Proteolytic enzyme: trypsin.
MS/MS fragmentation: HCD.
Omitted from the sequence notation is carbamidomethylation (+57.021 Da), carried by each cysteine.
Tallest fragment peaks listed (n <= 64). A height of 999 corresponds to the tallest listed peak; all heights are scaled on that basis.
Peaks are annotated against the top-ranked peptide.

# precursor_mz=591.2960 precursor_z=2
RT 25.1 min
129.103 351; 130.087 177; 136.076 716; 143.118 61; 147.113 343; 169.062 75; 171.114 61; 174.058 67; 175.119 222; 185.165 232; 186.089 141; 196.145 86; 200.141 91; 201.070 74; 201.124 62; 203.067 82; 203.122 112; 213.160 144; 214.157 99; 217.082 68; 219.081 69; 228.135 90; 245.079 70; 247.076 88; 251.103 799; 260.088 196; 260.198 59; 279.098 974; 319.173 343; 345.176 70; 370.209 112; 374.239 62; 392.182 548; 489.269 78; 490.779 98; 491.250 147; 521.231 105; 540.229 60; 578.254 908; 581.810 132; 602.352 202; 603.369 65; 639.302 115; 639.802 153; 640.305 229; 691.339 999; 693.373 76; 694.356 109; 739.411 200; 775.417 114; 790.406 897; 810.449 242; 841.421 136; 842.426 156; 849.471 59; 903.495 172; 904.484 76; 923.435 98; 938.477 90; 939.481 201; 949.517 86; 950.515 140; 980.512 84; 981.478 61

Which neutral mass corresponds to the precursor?
It comes to 1180.577 Da, via (m/z − 1.00728) × 2.

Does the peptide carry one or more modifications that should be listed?
No, nothing to report.

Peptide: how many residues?
Peptide length = 11 residues.

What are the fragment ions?
y1+ 175.119
y3+ 319.173
y5+ 521.231
y6+ 578.254
y7+ 691.339
y8+ 790.406
y9+ 903.495
b2+ 279.098
b3+ 392.182
b4+ 491.250
a2+ 251.103
internal-IG-CO 143.118
internal-IG 171.114
internal-IV-CO 185.165
internal-SD 203.067
internal-IV 213.160
internal-GSD 260.088
immonium Y 136.076

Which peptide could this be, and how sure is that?
DYIVIGSDSGR
ID confidence: high

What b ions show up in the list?
b2, b3 and b4.

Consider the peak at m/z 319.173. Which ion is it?
The peak at m/z 319.173 is y3+: the last 3 residues (SGR), charge 1+.

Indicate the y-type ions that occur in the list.
y1, y3, y5, y6, y7, y8 and y9.